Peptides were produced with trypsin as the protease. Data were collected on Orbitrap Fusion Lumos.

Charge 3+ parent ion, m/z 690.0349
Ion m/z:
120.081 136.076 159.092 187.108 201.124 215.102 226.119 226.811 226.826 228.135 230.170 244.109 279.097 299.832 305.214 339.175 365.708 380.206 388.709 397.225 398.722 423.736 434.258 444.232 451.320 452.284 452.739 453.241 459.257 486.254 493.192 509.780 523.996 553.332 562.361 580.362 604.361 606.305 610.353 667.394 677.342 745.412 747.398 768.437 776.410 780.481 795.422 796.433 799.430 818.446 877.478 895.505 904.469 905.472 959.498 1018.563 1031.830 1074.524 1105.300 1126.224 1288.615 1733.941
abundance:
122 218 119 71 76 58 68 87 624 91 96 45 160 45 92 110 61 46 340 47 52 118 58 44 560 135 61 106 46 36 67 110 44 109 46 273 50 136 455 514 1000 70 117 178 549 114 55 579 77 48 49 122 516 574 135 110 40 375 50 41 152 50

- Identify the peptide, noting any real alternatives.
  [+304.2071]-FTGWYDVDLSEK[+304.2071] - 99%

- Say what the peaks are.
  y1 at 451.320, y2 at 580.362, y3 at 667.394, y4 at 780.481, y5 at 895.505, b1 at 452.284, b2 at 553.332, b3 at 610.353, b4 at 796.433, b5 at 959.498, b6 at 1074.524, b8 at 1288.615, a4 at 768.437, YDVD internal at 493.192, imm. F at 120.081, imm. Y at 136.076, imm. W at 159.092, whole tag at 305.214